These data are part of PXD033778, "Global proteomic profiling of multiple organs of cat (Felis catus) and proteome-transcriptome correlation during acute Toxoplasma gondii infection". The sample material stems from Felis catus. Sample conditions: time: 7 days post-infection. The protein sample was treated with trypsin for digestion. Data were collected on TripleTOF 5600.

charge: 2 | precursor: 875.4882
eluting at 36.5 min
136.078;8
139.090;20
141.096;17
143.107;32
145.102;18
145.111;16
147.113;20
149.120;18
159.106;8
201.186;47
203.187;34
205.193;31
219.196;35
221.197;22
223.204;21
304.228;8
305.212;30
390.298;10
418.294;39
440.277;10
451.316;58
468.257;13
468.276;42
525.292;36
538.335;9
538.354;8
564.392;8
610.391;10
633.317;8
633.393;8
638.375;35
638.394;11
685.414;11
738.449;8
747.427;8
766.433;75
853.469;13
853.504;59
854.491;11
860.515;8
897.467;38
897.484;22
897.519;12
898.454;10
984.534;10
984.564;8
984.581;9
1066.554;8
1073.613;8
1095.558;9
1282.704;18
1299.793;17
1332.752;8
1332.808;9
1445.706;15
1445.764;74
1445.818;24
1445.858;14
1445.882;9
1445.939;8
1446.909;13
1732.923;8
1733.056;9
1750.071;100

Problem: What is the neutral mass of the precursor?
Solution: 1748.962 Da, i.e. (m/z − 1.00728) × 2.

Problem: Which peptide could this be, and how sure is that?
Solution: (+304.21)-YGIQMPAFSK(+304.21)
Probability correct: 99%

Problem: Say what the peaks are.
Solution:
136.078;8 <Imm-Y>
139.090;20 <?>
141.096;17 <?>
143.107;32 <?>
145.102;18 <?>
145.111;16 <?>
147.113;20 <?>
149.120;18 <?>
159.106;8 <?>
201.186;47 <?>
203.187;34 <?>
205.193;31 <?>
219.196;35 <?>
221.197;22 <?>
223.204;21 <?>
304.228;8 <?>
305.212;30 <cleaved tag>
390.298;10 <?>
418.294;39 <?>
440.277;10 <a1>
451.316;58 <y1>
468.257;13 <?>
468.276;42 <b1>
525.292;36 <b2>
538.335;9 <?>
538.354;8 <y2>
564.392;8 <?>
610.391;10 <a3>
633.317;8 <?>
633.393;8 <?>
638.375;35 <b3>
638.394;11 <?>
685.414;11 <y3>
738.449;8 <y4-H2O>
747.427;8 <?>
766.433;75 <b4>
853.469;13 <?>
853.504;59 <y5>
854.491;11 <?>
860.515;8 <?>
897.467;38 <?>
897.484;22 <b5>
897.519;12 <?>
898.454;10 <?>
984.534;10 <?>
984.564;8 <y6>
984.581;9 <?>
1066.554;8 <?>
1073.613;8 <?>
1095.558;9 <y7-NH3>
1282.704;18 <y9>
1299.793;17 <?>
1332.752;8 <?>
1332.808;9 <?>
1445.706;15 <?>
1445.764;74 <?>
1445.818;24 <?>
1445.858;14 <?>
1445.882;9 <?>
1445.939;8 <?>
1446.909;13 <?>
1732.923;8 <?>
1733.056;9 <?>
1750.071;100 <?>